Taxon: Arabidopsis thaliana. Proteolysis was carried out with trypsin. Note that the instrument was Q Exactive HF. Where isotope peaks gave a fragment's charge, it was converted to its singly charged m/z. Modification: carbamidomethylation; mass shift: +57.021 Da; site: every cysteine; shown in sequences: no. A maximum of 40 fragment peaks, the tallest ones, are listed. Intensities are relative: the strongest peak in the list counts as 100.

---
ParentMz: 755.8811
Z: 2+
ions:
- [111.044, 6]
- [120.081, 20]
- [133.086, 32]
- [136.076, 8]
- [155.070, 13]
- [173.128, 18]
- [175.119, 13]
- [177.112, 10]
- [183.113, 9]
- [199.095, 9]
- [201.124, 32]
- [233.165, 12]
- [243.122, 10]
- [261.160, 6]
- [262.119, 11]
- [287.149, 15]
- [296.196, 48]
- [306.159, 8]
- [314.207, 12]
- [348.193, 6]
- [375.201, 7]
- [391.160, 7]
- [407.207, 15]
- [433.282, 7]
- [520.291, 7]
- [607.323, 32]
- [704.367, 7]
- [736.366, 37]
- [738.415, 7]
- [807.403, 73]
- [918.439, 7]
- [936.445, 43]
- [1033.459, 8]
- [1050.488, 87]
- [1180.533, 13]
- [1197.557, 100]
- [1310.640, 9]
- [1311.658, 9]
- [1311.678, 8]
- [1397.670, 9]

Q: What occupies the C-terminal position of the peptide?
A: Arginine, R.

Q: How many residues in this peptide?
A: The peptide has 13 residues.

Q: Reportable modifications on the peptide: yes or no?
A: No, none to report.

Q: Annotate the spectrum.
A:
* 175.12 = y1 +R
* 306.16 = y2 +M
* 407.21 = y3 +T
* 520.29 = y4 +L
* 607.32 = y5 +S
* 736.37 = y6 +E
* 807.40 = y7 +A
* 936.45 = y8 +E
* 1050.49 = y9 +N
* 1197.56 = y10 +F
* 1310.64 = y11 +I
* 1397.67 = y12 +S
* 201.12 = b2 +LS
* 314.21 = b3 +I
* 704.37 = b6 +FNE
* 918.44 = y8-H2O
* 1033.46 = y9-NH3
* 1180.53 = y10-NH3
* 183.11 = b2-H2O
* 296.20 = b3-H2O
* 173.13 = a2
* 233.17 = internal IF-CO
* 261.16 = internal IF
* 262.12 = internal FN
* 348.19 = internal SIF
* 375.20 = internal IFN
* 391.16 = internal FNE
* 120.08 = imm(F)

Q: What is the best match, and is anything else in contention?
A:
1. LSIFNEAESLTMR 99%

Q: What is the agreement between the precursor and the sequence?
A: The m/z should be 755.8821 in theory, so the error is -1.4 ppm.

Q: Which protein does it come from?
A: SWI/SNF complex subunit SWI3D (SWI3D, Q8VY05), residues 876 to 888; number of other genes with the same peptide: 1.